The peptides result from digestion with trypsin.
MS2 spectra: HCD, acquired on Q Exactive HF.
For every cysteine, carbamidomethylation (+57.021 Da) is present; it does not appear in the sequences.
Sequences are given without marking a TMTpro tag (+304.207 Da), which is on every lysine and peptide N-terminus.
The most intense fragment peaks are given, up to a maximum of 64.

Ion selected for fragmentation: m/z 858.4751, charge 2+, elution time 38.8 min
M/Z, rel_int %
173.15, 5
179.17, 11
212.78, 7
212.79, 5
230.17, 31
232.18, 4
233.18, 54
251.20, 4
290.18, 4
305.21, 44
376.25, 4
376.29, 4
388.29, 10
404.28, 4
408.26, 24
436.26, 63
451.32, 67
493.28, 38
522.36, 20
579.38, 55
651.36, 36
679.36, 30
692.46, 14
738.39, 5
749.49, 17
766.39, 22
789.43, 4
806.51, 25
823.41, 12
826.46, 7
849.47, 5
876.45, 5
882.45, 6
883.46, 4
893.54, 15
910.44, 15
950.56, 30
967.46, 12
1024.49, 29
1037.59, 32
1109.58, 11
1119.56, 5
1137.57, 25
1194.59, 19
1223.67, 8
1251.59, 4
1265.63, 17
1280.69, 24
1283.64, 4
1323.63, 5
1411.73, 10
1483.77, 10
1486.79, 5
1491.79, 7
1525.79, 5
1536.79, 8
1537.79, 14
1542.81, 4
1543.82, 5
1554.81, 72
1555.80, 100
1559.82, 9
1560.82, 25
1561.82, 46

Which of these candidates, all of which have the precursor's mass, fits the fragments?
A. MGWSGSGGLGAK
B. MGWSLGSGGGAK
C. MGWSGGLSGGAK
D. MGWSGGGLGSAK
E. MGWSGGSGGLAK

It is A, MGWSGSGGLGAK. Matching the b and y ions to the spectrum gives 22 for A, 14 for B, 16 for C, 14 for D and 18 for E.

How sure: secure
Fragment matches:
mz,ion
451.32,y1
522.36,y2
579.38,y3
692.46,y4
749.49,y5
806.51,y6
893.54,y7
950.56,y8
1037.59,y9
1223.67,y10
1280.69,y11
436.26,b1
493.28,b2
679.36,b3
766.39,b4
823.41,b5
910.44,b6
967.46,b7
1024.49,b8
1137.57,b9
1194.59,b10
1265.63,b11
1119.56,b9-H2O
408.26,a1
651.36,a3
738.39,a4
882.45,a6
1109.58,a9
849.47,precursor-H2O++
305.21,intact tag